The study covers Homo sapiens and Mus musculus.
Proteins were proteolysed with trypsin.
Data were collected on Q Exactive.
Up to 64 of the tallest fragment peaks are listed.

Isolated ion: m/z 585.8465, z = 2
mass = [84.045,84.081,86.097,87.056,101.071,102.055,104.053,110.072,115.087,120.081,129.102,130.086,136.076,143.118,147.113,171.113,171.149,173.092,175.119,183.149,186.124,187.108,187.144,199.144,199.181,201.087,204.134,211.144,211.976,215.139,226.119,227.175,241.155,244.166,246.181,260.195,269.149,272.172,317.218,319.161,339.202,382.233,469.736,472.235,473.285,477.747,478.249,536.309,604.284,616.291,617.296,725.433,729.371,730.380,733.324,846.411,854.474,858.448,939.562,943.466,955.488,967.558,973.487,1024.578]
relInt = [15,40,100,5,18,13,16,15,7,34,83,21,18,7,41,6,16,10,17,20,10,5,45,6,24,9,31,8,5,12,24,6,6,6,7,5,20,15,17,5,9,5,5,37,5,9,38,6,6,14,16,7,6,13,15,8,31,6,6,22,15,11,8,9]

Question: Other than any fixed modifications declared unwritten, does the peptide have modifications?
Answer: No, none.

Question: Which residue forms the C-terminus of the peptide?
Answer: K = lysine.

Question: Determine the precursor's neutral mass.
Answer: From (m/z − 1.00728) × 2 we get 1169.678 Da.

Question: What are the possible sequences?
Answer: {"VADRLGLELGK": 0.99}

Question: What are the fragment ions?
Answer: 84.045 -> immonium E-H2O, 84.081 -> immonium K-NH3, 86.097 -> immonium L/I, 102.055 -> immonium E, 129.102 -> y1-H2O, 130.086 -> y1-NH3, 143.118 -> a2, 147.113 -> y1, 171.113 -> b2, 186.124 -> y2-H2O, 187.108 -> y2-NH3, 204.134 -> y2, 317.218 -> y3, 536.309 -> y10 2+, 725.433 -> b7, 854.474 -> b8, 939.562 -> a9, 967.558 -> b9, 1024.578 -> b10

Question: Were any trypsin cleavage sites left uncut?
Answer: The peptide has 1, after R4.

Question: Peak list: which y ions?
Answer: y1, y2, y3 and y10.

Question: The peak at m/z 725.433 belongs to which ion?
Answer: m/z 725.433: b7, the first 7 residues (VADRLGL), charge 1+.

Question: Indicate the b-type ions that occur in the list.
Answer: b2, b7, b8, b9 and b10.